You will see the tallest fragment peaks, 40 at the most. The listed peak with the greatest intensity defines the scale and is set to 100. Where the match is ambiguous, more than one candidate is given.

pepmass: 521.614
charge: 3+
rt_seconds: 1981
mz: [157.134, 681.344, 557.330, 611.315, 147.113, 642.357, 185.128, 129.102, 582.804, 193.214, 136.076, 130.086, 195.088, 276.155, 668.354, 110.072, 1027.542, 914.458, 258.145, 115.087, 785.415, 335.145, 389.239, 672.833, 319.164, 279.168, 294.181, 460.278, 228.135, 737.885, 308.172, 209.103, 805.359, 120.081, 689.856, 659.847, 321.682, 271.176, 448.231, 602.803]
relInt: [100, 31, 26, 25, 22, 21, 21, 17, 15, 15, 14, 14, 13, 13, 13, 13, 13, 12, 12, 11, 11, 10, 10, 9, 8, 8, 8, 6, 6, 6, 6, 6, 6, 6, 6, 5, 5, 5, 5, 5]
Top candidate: AIR(+0.98)GHLENNPALEK
Reliability: 99%
Lower-ranked matches: nothing close
Modified residues: citrullination on R3 | Elemental formula: C67H111N21O22 | Theoretical neutral mass: 1561.8213 Da | Intensity explained: 73% | Bond coverage: 11 of 13 | Residues whose order the peaks leave open: A1-I2
Ion assignments: 147.113 = y1; 276.155 = y2; 389.239 = y3; 460.278 = y4; 557.330 = y5; 279.168 = y5++; 785.415 = y7; 914.458 = y8; 1027.542 = y9; 582.804 = y10++; 611.315 = y11++; 689.856 = y12++; 185.128 = b2; 129.102 = y1-H2O; 130.086 = y1-NH3; 258.145 = y2-H2O; 602.803 = y11-NH3++; 681.344 = y12-NH3++; 737.885 = y13-NH3++; 157.134 = a2; 195.088 = int(GH); 271.176 = int(IR(+0.98)); 308.172 = int(GHL); 110.072 = imm H

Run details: Source species: Homo sapiens. Recorded for this sample: material: saliva; clinical group: healthy; fraction: 6. The digest was prepared with trypsin. Ions fragmented via HCD.